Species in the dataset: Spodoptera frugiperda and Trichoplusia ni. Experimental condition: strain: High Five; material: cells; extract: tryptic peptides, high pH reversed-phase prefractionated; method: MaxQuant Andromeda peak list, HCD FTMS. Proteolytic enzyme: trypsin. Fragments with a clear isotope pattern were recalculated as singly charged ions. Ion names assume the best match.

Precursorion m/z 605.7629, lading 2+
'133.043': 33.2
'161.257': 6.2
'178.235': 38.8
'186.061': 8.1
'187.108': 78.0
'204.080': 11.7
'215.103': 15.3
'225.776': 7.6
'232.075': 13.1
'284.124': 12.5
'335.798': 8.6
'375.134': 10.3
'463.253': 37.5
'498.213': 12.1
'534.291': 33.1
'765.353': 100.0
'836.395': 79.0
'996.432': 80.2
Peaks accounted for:
  463.253 y5
  534.291 y6 +A
  765.353 y8 +C(cam)A
  836.395 y9 +A
  996.432 y10 +C(cam)
  215.103 b2 +DV
  375.134 b3 +C(cam)
  187.108 a2
  204.080 C(cam)A-CO internal
  232.075 C(cam)A internal
  133.043 immonium C(cam)
Call: DVC(cam)AC(cam)AATGTGK
Probability: 0.90
Mods: carbamidomethylation on C3 and carbamidomethylation on C5; Formula: C46H79N15O19S2; Matched intensity: 84%; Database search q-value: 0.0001